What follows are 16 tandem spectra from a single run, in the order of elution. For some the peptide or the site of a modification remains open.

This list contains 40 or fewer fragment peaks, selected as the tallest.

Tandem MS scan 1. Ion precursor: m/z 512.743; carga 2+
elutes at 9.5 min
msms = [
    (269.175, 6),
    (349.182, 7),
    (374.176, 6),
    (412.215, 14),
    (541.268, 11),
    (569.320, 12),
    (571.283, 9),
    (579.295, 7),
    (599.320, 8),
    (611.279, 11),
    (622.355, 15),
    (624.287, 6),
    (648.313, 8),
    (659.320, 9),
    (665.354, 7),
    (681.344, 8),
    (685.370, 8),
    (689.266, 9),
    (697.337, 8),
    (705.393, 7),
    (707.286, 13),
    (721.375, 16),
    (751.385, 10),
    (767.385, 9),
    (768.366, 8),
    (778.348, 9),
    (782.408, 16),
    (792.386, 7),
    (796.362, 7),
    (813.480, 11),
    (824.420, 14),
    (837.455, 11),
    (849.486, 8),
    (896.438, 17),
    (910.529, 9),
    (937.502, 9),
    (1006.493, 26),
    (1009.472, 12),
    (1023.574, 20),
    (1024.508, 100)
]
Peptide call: none found

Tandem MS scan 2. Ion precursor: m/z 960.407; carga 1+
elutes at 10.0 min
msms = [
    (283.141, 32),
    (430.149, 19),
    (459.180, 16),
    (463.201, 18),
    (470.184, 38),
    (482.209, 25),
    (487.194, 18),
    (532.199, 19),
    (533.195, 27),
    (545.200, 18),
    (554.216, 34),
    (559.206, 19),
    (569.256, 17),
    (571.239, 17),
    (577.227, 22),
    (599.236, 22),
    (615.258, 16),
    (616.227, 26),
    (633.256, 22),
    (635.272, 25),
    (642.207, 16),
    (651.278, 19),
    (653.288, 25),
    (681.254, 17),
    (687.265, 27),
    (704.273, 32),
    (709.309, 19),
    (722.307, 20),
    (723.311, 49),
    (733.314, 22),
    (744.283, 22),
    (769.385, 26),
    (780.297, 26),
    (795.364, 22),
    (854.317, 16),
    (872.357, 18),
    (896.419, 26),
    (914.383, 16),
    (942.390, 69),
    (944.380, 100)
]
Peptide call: YGGNSATAGY
P(correct): 90%
Other candidates: nothing close
Calculated monoisotopic mass: 959.3985 Da
Share of listed intensity explained: 31%
Peak assignments: 482.209: y5, 569.256: y6, 651.278: b7, 722.307: b8, 723.311: y8-NH3, 780.297: y9-NH3, 532.199: b6-H2O, 533.195: b6-NH3, 633.256: b7-H2O, 704.273: b8-H2O, 942.390: precursor-H2O

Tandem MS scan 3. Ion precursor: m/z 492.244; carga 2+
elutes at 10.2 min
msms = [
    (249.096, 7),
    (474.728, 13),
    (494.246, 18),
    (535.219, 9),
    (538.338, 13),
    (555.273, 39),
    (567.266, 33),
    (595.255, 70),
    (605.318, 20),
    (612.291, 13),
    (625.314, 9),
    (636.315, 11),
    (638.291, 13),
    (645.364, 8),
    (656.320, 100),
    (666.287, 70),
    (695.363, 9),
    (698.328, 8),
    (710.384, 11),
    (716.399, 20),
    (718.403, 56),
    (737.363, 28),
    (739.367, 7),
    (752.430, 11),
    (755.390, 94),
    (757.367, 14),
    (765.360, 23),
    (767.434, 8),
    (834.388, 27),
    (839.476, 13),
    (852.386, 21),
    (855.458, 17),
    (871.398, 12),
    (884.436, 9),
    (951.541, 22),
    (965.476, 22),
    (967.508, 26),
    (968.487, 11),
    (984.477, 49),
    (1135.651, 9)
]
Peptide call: ERDGHAVSI
P(correct): 90%
Other candidates: nothing close
Calculated monoisotopic mass: 982.4832 Da
Share of listed intensity explained: 27%
Peak assignments: 698.328: y7, 595.255: b5, 666.287: b6, 765.360: b7, 852.386: b8, 834.388: b8-H2O, 638.291: a6, 737.363: a7
Likely interfering peptide: TEVTGHRW (2+), giving 555.273: y4, 656.320: y5, 755.390: y6, 884.436: y7

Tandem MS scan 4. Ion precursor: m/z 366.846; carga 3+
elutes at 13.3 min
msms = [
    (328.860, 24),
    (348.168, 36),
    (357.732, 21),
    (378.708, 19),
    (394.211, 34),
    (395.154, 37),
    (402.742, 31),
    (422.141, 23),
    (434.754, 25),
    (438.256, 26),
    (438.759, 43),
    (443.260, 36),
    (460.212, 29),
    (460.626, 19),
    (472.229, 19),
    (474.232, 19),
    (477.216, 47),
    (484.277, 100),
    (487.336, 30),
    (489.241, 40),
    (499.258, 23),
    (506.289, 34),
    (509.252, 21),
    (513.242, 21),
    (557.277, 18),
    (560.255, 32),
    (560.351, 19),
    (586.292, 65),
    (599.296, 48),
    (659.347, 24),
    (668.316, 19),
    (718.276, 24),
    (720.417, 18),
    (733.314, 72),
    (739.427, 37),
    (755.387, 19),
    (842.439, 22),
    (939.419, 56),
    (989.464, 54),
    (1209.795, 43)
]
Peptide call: no reliable match

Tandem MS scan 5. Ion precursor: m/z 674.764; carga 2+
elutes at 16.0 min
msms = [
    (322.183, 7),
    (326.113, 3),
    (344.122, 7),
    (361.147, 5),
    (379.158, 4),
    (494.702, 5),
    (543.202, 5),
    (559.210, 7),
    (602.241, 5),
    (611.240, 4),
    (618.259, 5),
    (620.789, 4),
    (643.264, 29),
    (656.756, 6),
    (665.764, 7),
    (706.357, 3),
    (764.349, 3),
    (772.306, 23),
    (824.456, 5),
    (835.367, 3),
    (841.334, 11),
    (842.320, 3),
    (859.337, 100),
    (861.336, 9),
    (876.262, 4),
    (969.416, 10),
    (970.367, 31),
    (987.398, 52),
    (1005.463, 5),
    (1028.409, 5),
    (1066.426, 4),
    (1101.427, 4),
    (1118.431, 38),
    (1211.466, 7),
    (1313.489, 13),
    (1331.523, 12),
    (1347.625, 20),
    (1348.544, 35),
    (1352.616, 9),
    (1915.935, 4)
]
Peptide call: unassigned

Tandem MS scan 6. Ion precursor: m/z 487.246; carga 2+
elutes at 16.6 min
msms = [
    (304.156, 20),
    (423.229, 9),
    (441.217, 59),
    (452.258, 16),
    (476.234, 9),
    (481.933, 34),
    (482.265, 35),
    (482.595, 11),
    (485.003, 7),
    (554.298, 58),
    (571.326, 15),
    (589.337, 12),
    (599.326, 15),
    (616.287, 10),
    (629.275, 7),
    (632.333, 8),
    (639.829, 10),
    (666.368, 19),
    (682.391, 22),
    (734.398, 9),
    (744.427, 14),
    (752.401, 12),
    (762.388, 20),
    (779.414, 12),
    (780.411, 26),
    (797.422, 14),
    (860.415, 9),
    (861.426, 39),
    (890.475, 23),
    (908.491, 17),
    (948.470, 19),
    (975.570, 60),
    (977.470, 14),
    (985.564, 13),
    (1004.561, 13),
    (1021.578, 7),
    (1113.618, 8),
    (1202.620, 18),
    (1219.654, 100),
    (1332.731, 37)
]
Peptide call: not identified
Some peaks fit a peptide that may have been co-isolated: EIARFYKLHER (3+), giving 304.156: y2, 441.217: y3, 554.298: y4, 682.391: y5, 780.411: b6, 908.491: b7, 1021.578: b8, 1219.654: y9

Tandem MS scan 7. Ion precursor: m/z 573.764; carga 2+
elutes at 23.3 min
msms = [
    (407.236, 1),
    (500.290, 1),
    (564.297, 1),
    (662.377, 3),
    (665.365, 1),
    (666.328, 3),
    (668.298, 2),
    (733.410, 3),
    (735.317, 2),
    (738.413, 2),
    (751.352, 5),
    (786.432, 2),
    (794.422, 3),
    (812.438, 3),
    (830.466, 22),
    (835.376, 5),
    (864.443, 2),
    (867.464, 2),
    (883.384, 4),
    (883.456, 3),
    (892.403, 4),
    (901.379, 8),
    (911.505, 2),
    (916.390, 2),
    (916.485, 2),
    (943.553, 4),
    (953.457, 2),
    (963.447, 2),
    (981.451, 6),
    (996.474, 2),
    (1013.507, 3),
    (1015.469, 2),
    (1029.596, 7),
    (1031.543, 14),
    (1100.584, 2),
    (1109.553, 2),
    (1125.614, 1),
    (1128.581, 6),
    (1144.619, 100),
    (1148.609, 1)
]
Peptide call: unassigned

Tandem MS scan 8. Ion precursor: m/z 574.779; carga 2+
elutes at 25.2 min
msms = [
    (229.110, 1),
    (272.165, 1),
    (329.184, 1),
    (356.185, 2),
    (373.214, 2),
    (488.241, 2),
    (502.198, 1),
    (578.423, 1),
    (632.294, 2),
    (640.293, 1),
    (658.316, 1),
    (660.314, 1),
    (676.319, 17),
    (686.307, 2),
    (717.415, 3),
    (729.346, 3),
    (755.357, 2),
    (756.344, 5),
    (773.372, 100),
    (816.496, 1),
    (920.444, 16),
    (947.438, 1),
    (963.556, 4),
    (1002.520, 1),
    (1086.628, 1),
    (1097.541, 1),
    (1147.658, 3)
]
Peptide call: none found

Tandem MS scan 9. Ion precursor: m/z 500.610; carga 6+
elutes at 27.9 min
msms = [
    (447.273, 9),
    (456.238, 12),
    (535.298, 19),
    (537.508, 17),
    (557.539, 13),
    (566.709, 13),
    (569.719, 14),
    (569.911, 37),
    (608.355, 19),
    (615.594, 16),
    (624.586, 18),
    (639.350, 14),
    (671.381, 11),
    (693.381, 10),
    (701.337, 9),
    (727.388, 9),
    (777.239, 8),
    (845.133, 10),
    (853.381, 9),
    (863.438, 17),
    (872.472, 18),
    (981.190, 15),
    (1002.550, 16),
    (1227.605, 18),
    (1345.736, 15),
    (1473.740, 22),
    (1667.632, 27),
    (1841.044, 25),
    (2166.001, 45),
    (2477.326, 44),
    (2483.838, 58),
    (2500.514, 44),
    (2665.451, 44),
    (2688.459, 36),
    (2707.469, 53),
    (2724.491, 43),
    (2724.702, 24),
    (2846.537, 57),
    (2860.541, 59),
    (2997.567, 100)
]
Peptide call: unknown

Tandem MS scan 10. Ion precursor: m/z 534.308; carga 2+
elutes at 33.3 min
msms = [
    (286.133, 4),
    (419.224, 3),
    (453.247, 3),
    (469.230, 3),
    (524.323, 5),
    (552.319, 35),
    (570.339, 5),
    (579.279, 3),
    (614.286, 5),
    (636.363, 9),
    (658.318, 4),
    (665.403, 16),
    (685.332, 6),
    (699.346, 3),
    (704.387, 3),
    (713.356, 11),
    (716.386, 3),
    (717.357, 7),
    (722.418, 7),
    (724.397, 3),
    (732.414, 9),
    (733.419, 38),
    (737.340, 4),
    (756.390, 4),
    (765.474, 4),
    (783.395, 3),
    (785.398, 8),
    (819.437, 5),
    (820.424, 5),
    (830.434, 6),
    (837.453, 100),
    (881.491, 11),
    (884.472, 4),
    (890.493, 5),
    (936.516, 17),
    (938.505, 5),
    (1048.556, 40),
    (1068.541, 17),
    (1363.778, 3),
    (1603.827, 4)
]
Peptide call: QRPAVIGDVL
P(correct): 95%
Other candidates: nothing close
Calculated monoisotopic mass: 1066.6135 Da
Share of listed intensity explained: 47%
Peak assignments: 453.247: b4, 552.319: b5, 665.403: b6, 722.418: b7, 837.453: b8, 419.224: b8^2, 936.516: b9, 704.387: b7-H2O, 819.437: b8-H2O, 820.424: b8-NH3, 524.323: a5, 286.133: int(IGD)

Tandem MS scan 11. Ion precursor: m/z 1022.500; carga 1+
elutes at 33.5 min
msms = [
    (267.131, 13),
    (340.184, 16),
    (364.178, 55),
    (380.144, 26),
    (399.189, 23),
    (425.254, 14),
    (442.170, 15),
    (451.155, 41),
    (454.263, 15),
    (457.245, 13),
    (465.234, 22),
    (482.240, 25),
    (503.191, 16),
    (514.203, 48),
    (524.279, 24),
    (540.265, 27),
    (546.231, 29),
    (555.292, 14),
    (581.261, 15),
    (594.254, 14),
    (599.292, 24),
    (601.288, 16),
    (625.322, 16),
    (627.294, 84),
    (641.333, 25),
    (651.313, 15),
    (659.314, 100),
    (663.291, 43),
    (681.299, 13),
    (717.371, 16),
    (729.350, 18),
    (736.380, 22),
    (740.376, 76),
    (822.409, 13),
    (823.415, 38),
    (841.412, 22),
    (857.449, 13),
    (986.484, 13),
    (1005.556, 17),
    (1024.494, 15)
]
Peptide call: AESPELLTY
P(correct): 95%
Other candidates: nothing close
Calculated monoisotopic mass: 1021.4968 Da
Share of listed intensity explained: 32%
Peak assignments: 822.409: y7, 514.203: b5, 627.294: b6, 740.376: b7, 841.412: b8, 717.371: y6-H2O, 823.415: b8-H2O, 599.292: a6, 340.184: int(PEL)

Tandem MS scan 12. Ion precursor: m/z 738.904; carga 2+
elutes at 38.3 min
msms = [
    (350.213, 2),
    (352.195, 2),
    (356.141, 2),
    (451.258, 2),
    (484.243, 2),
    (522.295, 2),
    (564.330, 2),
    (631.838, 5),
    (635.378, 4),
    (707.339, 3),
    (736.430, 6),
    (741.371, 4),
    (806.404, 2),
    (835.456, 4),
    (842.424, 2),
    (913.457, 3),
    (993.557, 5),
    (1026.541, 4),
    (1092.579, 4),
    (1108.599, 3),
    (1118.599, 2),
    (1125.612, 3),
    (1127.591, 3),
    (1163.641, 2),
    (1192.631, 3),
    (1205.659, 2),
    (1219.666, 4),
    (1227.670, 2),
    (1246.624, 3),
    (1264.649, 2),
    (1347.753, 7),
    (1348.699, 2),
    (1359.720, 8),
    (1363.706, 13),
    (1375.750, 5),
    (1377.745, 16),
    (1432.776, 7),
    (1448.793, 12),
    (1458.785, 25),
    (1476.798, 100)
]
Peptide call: no confident match

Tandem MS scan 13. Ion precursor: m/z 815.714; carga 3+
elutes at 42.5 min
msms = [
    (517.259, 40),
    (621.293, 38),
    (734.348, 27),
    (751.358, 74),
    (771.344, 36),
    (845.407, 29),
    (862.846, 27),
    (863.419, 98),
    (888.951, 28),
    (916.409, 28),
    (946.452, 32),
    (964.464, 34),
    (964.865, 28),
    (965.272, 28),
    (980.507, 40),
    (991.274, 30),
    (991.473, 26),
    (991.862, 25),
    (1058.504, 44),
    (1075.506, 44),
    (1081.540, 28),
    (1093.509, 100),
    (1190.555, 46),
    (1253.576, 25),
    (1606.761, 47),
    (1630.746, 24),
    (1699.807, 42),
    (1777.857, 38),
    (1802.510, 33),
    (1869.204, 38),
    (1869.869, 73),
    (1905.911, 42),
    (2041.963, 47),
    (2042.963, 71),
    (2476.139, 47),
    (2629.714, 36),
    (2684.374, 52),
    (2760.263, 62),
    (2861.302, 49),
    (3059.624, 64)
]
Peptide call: unidentified

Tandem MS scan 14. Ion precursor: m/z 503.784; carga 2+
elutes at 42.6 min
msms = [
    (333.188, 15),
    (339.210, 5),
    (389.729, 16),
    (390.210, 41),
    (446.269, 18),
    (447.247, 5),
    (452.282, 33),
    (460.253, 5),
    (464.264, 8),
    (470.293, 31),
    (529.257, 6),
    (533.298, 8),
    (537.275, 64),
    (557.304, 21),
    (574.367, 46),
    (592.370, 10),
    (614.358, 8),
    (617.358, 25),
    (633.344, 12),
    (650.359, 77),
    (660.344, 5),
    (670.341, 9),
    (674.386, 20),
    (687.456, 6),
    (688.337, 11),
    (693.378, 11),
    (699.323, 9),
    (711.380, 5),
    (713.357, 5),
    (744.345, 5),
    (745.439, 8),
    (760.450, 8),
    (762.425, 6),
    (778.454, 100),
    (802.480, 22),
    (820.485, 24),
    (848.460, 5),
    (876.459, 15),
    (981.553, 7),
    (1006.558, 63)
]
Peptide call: DIKLFGKW
P(correct): 99%
Other candidates: nothing close
Calculated monoisotopic mass: 1005.5648 Da
Share of listed intensity explained: 66%
Peak assignments: 333.188: y2, 390.210: y3, 537.275: y4, 650.359: y5, 778.454: y6, 389.729: y6^2, 446.269: y7^2, 470.293: b4, 617.358: b5, 674.386: b6, 802.480: b7, 452.282: b4-H2O, 1006.558: precursor

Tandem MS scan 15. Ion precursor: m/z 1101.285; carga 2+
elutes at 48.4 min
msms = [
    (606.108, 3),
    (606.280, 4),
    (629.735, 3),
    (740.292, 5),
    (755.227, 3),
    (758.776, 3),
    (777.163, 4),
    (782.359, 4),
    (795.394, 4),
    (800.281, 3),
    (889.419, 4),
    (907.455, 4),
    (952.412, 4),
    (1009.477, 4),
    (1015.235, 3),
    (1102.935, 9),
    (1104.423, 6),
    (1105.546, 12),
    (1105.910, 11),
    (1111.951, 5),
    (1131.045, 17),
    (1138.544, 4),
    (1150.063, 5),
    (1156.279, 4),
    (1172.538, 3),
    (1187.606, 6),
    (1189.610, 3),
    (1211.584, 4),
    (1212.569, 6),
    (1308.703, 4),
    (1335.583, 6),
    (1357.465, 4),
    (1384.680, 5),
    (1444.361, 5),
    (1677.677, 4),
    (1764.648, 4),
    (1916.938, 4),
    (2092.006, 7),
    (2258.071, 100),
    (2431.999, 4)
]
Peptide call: unknown

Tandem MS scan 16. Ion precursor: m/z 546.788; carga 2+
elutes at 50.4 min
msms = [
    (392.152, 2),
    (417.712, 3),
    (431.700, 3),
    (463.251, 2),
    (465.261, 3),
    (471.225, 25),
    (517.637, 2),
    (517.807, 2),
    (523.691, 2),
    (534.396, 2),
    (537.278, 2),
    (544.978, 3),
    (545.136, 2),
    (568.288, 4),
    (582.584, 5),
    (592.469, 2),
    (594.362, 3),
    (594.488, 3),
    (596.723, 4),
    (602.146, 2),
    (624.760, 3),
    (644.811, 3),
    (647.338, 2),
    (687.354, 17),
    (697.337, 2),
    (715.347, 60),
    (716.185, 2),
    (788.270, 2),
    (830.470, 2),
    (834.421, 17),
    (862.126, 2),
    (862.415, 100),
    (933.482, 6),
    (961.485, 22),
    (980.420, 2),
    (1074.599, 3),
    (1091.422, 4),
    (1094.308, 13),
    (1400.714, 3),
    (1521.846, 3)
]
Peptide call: ERANPFFVL
P(correct): 80%
Other candidates: another sequence or form 20%
Peak assignments: 471.225: b4, 568.288: b5, 715.347: b6, 862.415: b7, 431.700: b7^2, 961.485: b8, 697.337: b6-H2O, 687.354: a6, 834.421: a7, 933.482: a8

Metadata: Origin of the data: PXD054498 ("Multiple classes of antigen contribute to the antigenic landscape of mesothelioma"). Organism: Homo sapiens. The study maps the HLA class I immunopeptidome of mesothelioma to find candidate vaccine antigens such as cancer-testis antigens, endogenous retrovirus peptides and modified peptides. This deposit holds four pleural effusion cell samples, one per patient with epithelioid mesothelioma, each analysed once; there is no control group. Sample conditions: material: pleural effusion cells; clinical group: epithelioid malignant pleural mesothelioma; extract: HLA class I peptides (W6/32 immunoprecipitation). Sample preparation did not include digestion with a protease. Spectra were acquired on Bruker Daltonics timsTOF series.